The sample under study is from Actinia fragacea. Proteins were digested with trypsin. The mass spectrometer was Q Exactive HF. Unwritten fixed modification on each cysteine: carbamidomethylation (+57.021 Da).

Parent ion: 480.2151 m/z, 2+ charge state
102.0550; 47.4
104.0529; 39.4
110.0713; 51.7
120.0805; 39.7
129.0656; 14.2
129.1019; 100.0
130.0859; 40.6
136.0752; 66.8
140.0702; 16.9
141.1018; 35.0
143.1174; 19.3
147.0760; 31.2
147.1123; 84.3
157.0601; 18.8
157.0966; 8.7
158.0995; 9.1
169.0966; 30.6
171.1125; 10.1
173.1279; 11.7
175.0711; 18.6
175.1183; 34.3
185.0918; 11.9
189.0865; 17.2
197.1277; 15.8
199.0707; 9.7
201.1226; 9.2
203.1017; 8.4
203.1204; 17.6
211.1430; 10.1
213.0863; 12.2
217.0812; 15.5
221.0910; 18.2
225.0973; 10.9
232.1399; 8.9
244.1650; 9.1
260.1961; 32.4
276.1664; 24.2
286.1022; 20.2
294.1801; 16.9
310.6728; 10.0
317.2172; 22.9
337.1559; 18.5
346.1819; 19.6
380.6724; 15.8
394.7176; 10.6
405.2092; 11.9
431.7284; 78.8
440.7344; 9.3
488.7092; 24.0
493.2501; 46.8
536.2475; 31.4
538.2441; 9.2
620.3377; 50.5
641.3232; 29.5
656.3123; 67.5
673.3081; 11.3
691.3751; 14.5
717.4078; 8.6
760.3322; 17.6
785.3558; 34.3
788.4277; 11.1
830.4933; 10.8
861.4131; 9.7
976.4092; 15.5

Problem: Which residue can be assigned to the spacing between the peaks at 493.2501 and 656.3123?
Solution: Peak-to-peak difference 163.0622; matches tyrosine (Y), residue mass 163.0633.

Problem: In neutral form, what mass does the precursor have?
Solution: Evaluating 2 × (m/z − 1.00728) gives 958.416 Da.

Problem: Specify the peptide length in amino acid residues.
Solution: A total of 8 residues.

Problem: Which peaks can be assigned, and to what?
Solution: 175.1183 y1; 232.1399 y2; 346.1819 y3; 493.2501 y4; 656.3123 y5; 785.3558 y6; 175.0711 b2; 157.0601 b2-H2O; 286.1022 b3-H2O; 147.0760 a2; 102.0550 E immonium; 120.0805 F immonium; 136.0752 Y immonium

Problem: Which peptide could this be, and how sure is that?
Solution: SSEYFNGR
Assignment confidence: 0.99
Other possibilities: none

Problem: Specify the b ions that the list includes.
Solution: b2.

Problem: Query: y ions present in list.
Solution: y1, y2, y3, y4, y5 and y6.

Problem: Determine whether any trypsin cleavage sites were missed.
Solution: There are none.

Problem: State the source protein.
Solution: Amine oxidase (LOC116296481, A0A6P8HYH7, Actinia tenebrosa), residues 90 to 97.